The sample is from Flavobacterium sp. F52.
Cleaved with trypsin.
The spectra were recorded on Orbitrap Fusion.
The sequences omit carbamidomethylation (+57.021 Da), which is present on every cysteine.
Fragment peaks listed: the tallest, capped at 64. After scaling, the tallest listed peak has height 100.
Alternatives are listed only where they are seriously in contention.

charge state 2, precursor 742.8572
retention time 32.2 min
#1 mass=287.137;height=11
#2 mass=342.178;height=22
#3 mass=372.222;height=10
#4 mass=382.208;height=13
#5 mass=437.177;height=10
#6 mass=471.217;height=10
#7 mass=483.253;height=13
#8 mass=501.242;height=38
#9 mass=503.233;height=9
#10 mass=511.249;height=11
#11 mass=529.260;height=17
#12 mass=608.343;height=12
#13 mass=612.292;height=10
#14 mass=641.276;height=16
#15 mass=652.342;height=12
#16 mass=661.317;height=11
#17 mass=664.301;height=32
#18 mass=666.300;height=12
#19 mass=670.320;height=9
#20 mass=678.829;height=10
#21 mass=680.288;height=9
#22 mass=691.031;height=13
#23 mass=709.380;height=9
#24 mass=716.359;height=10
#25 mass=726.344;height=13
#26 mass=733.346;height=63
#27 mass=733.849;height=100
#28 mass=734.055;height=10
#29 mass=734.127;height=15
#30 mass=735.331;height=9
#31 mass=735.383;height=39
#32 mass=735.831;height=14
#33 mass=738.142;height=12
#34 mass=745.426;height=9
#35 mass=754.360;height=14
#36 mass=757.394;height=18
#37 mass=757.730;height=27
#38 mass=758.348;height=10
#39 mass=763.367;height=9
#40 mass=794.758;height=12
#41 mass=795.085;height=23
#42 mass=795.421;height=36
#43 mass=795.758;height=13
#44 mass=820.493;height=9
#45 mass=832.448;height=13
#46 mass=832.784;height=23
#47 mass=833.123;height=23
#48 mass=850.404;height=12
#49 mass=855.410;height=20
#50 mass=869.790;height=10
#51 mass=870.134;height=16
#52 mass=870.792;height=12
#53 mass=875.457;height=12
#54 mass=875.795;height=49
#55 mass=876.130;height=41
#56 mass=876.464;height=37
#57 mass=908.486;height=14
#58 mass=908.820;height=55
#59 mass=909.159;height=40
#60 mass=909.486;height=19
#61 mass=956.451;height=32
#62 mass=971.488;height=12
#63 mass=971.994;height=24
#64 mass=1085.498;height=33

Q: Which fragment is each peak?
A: y5+ = 641.276, y6+ +I = 754.360, y7+ +T = 855.410, y8+ +T = 956.451, y9+ +E = 1085.498, y12++ +GTL = 678.829, b4+ = 287.137, b6+ +LE = 529.260, y12-NH3++ = 670.320, b5-H2O+ = 382.208, b6-H2O+ = 511.249, b7-H2O+ = 612.292, precursor-H2O++ = 733.849

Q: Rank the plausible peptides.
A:
1) GAGTLETTIEDYSK: near certain

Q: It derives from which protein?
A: CubicO group peptidase, beta-lactamase class C family (SAMN02927916_4147, A0ABY0M572, Flavobacterium anhuiense), residues 252 to 265.

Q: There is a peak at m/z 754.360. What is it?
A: The peak at m/z 754.360 belongs to y6+, i.e. the last 6 residues (IEDYSK), charge 1+.

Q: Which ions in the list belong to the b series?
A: b4 and b6.

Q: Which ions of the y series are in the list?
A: y5, y6, y7, y8, y9 and y12.